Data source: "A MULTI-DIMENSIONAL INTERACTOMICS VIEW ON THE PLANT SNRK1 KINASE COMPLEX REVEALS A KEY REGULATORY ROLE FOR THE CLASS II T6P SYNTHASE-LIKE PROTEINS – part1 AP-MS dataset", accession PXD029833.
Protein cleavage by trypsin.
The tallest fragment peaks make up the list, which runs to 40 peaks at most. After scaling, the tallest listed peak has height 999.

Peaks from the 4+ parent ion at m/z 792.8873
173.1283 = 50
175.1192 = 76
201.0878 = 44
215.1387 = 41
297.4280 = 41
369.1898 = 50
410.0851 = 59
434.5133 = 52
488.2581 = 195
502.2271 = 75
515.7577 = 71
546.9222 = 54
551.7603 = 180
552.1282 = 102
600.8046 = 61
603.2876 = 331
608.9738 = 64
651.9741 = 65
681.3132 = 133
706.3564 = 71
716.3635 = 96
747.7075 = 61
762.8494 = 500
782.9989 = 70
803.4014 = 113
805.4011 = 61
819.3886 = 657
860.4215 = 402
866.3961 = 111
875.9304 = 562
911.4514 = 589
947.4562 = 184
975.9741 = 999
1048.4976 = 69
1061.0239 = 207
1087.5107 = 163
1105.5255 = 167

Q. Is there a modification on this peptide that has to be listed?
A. No modifications to list.

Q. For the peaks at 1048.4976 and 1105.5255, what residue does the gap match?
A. Peak-to-peak difference 57.0279; matches glycine (G), residue mass 57.0215.

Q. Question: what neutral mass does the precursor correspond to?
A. The calculation (m/z − 1.00728) × 4 returns 3167.520 Da.

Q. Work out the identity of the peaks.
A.
175.12,y1 +R
488.26,y4 +GQQ
603.29,y5 +D
716.36,y6 +L
803.40,y7 +S
860.42,y8 +G
947.46,y9 +S
1048.50,y10 +T
1105.53,y11 +G
866.40,b7
502.23,b8++ +H
551.76,b9++ +V
681.31,b11++ +MQ
762.85,b12++ +Y
819.39,b13++ +L
875.93,b14++ +L
911.45,b15++ +A
975.97,b16++ +E
1061.02,b18++ +LG
1087.51,y11-H2O
600.80,y12-H2O++
201.09,internal-AE

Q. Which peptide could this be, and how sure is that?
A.
  TMHRQPDHVMQYLLAELGTSGSLDGQQR | high, 99%

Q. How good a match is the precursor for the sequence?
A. The m/z should be 792.8883 in theory, so the error is -1.2 ppm.